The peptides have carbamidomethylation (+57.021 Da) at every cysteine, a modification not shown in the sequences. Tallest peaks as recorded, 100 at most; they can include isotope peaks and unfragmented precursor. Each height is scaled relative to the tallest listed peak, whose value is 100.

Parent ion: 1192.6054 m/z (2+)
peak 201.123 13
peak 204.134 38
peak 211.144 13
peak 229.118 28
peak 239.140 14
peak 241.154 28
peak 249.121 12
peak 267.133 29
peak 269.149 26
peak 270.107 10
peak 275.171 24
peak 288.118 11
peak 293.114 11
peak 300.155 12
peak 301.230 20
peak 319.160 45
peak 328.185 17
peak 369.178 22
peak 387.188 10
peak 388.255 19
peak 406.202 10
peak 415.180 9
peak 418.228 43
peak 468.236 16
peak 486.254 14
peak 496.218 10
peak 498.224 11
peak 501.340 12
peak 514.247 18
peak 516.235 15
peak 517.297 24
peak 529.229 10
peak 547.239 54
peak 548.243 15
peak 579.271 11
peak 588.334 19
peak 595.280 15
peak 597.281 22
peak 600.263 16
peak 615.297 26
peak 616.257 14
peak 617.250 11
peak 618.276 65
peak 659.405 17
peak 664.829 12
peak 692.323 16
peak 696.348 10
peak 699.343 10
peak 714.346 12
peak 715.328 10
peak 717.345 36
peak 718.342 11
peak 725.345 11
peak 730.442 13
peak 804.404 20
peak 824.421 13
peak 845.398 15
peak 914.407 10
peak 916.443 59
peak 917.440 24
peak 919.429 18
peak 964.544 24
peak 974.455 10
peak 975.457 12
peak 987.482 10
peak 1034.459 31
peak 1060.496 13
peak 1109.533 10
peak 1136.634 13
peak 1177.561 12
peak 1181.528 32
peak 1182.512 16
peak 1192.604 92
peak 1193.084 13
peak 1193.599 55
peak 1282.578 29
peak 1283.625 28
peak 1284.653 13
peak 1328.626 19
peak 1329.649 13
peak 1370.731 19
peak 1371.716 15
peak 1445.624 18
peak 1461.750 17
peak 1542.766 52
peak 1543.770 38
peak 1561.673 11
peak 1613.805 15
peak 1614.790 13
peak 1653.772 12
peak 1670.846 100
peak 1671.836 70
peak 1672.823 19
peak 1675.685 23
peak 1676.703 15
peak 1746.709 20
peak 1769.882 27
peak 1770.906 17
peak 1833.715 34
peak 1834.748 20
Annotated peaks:
  204.13 y2 +GK
  275.17 y3 +A
  388.26 y4 +L
  501.34 y5 +I
  659.41 y7 +SA
  730.44 y8 +A
  964.54 y10 +SF
  1136.63 y12 +TA
  1370.73 y14 +SF
  1542.77 y16 +GD
  1613.81 y17 +A
  1670.85 y18 +G
  1769.88 y19 +V
  229.12 b2 +VE
  328.19 b3 +V
  514.25 b5 +AD
  615.30 b6 +T
  597.28 b6-H2O
  696.35 b7-H2O
  824.42 b9-H2O
  201.12 a2
  486.25 a5
  1192.60 precursor++
  270.11 internal-ADT-H2O
  288.12 internal-ADT
  300.16 internal-EVA
  387.19 internal-VADT
  415.18 internal-EVAD
  1543.77 y16 13C
  1671.84 y18 13C
Assignment: VEVADTVGAGDSFTASFASAILAGK [0.99]
Modified residues: none
Molecular formula: C105H166N26O37
Calculated monoisotopic mass: 2383.1907 Da
Mass error: +2.3 ppm
Share of listed intensity explained: 36%
Bonds covered: 16 of 24
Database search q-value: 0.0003
Protein match: Putative fructokinase (PBR_2406, D8DUL3)
Position in protein: 234-258
Precursor neutral mass: 2383.196 Da
Order not shown by the fragments: V1-E2, A4-D5, G10-D11, S12-F13, T14-A15, S16-F17, S19-A20, G24-K25

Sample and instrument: Species: Segatella baroniae B14. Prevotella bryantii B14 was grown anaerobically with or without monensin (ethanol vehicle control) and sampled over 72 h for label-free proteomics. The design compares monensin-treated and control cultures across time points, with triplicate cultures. Sample details: strain: B14; material: cells; medium: M2-B. The peptides result from digestion with trypsin. Acquired on Q Exactive HF with HCD.